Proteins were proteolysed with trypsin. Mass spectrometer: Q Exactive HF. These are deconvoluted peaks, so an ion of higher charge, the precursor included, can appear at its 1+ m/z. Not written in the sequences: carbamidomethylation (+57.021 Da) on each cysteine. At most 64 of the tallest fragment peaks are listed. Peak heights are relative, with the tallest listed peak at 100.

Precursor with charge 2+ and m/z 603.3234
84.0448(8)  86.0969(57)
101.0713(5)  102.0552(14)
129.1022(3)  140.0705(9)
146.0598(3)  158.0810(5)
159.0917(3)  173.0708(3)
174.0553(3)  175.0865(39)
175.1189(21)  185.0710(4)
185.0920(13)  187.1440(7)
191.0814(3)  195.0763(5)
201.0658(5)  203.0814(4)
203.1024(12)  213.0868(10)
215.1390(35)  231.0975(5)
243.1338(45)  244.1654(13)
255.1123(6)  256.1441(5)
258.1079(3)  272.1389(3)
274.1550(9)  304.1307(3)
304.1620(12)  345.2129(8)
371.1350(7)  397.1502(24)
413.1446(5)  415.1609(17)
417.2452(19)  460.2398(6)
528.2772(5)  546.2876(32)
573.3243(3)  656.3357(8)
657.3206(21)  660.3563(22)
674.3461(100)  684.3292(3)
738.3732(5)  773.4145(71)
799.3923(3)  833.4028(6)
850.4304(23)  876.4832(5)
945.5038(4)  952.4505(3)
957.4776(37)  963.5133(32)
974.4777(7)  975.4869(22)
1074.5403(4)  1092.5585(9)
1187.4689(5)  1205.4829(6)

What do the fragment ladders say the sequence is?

The neutral mass calculated from the precursor m/z 603.3234 and charge 2+ is 1204.632 Da.

The y-ion series, read from the C-terminus, with a start of 19.018 (water plus a proton):
y2 244.1654: +225.1476 = perhaps K + P (order unknown)
y3 345.2129: +101.0475 = T
y4 460.2398: +115.0269 = D
y5 573.3243: +113.0845 = L/I
y6 660.3563: +87.0320 = S
y7 850.4304: +190.0741 = W(+3.99)
y8 963.5133: +113.0829 = L/I
y9 1092.5585: +129.0452 = E
What is left from the last y ion to MH+: 113.08 = L/I

The b series is read from the N-terminus and starts from a proton (1.007):
b2 243.1338: +242.1265 = perhaps E + L/I, or K + N (order unknown)
b4 546.2876: +303.1538 = perhaps F + R, or M(+15.99) + R (order unknown)

Together the steps give LELW[Trp->Kynurenin]SLDT{225.1476}, with each open stretch written as its mass. L stands for leucine or isoleucine, which have the same mass.

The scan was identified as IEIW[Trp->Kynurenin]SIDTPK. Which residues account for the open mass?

PK accounts for the 225.1476 gap (calc. 225.148).
The whole peptide comes to 1204.634 Da, against 1204.632 measured.

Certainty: 90%
Matched peaks: immonium E-H2O 84.0448, immonium L/I 86.0969, immonium E 102.0552, y1-H2O 129.1022, immonium W 159.0917, a2 215.1390, b2 243.1338, y2 244.1654, y3 345.2129, y4 460.2398, b4-H2O 528.2772, b4 546.2876, y5 573.3243, y6 660.3563, y7-NH3 833.4028, y7 850.4304, y8-H2O 945.5038, y8 963.5133, y9-H2O 1074.5403, y9 1092.5585